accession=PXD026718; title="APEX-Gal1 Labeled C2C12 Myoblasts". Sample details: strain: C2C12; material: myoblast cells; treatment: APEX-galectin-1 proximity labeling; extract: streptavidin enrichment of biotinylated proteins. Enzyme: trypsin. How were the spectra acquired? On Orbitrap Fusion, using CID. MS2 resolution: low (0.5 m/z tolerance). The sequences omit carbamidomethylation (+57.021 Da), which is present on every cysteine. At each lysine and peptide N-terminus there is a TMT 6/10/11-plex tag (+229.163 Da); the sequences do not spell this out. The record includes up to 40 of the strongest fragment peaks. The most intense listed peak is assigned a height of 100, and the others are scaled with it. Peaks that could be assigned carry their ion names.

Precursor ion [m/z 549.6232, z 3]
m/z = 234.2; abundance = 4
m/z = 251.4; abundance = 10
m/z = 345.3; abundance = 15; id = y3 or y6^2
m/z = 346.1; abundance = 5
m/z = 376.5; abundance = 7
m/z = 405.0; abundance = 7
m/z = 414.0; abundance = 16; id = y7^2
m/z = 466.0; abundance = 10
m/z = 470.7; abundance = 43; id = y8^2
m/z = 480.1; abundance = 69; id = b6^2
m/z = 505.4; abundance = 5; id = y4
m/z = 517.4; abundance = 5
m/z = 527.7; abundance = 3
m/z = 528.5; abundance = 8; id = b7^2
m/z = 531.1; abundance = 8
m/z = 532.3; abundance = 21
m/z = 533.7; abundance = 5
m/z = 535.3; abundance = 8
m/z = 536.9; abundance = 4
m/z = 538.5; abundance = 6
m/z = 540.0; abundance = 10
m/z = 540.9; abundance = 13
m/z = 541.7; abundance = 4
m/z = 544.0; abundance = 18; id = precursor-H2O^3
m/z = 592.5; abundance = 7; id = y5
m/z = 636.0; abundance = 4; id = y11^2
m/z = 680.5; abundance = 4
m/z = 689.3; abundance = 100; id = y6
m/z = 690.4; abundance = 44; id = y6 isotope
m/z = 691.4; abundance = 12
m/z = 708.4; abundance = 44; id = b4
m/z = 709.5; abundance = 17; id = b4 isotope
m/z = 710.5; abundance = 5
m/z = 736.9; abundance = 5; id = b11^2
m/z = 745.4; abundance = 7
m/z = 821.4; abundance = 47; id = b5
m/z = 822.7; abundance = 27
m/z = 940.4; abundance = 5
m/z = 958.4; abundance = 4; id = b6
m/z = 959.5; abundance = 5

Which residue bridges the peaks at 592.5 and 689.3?
Gap 96.8: proline (P), residue mass 97.1.

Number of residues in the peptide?
Peptide length = 12 residues.

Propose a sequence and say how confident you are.
1. FTTEIHPSCVAR, probability 99%